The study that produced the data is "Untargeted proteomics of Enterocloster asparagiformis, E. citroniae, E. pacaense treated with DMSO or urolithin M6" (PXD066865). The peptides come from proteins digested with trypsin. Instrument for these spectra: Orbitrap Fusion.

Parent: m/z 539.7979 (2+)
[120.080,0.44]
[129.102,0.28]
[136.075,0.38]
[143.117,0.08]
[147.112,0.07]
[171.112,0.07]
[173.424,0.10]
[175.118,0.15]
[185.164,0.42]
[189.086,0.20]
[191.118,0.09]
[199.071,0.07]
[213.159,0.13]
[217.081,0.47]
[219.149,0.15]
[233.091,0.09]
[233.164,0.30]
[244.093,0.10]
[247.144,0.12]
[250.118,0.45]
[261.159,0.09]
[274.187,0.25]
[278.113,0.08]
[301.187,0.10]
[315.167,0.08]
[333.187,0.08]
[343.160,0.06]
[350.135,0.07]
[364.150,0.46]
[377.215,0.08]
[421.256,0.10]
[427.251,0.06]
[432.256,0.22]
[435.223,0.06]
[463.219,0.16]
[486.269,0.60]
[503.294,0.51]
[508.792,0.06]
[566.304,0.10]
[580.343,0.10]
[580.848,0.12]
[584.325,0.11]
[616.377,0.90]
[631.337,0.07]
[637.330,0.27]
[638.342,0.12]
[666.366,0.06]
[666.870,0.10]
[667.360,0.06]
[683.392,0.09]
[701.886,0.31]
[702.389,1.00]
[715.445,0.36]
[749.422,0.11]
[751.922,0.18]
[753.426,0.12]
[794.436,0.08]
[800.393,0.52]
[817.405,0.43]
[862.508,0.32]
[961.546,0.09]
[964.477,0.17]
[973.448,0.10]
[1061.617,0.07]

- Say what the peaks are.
  175.12: y(1) +R; 333.19: y(3) +TG; 432.26: y(4) +V; 503.29: y(5) +A; 616.38: y(6) +I; 715.45: y(7) +V; 862.51: y(8) +F; 217.08: b(2) +SE; 364.15: b(3) +F; 463.22: b(4) +V; 486.27: y(5)-NH3; 199.07: b(2)-H2O; 189.09: a(2); 435.22: a(4); 120.08: imm F

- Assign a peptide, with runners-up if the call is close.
  SEFVIAVTGR
How sure: high, 99%